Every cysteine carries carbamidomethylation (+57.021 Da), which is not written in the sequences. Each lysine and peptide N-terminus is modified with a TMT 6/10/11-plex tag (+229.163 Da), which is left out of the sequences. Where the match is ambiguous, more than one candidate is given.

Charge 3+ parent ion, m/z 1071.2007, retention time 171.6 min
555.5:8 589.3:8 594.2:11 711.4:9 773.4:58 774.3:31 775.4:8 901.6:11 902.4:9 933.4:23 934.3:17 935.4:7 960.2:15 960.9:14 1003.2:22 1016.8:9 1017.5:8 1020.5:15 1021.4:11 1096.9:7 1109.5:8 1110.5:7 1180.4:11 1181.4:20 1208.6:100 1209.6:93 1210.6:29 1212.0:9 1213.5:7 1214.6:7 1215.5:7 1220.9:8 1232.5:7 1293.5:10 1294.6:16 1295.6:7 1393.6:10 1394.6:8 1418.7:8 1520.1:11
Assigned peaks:
y(5): 589.3
y(7) +PS: 773.4
y(8) +C: 933.4
y(10) +CS: 1180.4
y(11) +L: 1293.5
b(8): 1109.5
b(8)^2: 555.5
b(9) +V: 1208.6
b(11) +PI: 1418.7
b(16)^2: 960.2
b(17)^2 +L: 1016.8
b(15)-18^2: 901.6
y(9) or b(7)-18: 1020.5
y(7) M+1: 774.3
y(8) M+1: 934.3
b(9) M+1: 1209.6
Potential peptides:
1. TTSQLYDAVPIQSSVVLCSCPSPSMVR (prob. 0.90)
PTMs: only the fixed ones | Molecular formula: C134[13C]4H228N35[15N]O45S3 | Explained intensity: 62% | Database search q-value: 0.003 | Protein match: 3-phosphoinositide-dependent protein kinase 1 (PDPK1, O15530) | Residues: 4-30 | Organism: Homo sapiens

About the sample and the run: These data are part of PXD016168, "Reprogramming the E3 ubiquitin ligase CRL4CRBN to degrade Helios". Sample origin: Homo sapiens. Sample conditions: run type: fraction series; strain: Jurkat; material: cells; health: T-cell acute lymphoblastic leukemia cell line; time: 4 hours; tmt channels: vehicle (DMSO) x3, ALV1 1 µM, ALV2 1 µM; fraction: 2. Digested with trypsin. The mass spectrometer used was Orbitrap Fusion Lumos, with CID as the fragmentation method. MS2 resolution: low (0.5 m/z tolerance).